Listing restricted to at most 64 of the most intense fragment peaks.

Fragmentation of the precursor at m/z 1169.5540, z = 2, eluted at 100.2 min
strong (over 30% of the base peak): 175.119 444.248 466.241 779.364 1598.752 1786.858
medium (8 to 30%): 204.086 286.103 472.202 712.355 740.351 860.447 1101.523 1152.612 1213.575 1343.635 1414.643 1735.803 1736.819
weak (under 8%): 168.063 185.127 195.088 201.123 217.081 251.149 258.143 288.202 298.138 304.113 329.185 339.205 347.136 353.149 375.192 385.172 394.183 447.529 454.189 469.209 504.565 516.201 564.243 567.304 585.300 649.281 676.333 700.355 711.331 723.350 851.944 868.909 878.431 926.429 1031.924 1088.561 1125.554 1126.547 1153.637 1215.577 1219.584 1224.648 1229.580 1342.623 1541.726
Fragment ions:
175.119  y1
466.241  y4
779.364  y7
878.431  y8
1126.547  y10
1213.575  y11
1342.623  y12
1541.726  y14
1598.752  y15
1735.803  y16
217.081  b2
304.113  b3
740.351  b7
564.243  y5-NH3
286.103  b3-H2O
385.172  b4-H2O
472.202  b5-H2O
712.355  a7
195.088  internal-HG
201.123  internal-SI
251.149  internal-IH
394.183  internal-HGQA
1343.635  y12 13C
1736.819  y16 13C
Best candidate: TDSVSIHGQAESTFVPTDSGFR
Posterior probability: 99%
Calculated mass: 2337.0873 Da
Precursor mass error: +2.6 ppm
Cleavages seen: 12 of 21
Stretches of unproven order: T1-D2, V4-I6, Q9-A10, T13-F14, P16-D18, S19-F21

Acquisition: The sample derives from Schistosoma mansoni. Experimental condition: material: male posterior third (back end); time: adult, 45 days after mouse infection; sex: male. Proteins were digested with trypsin.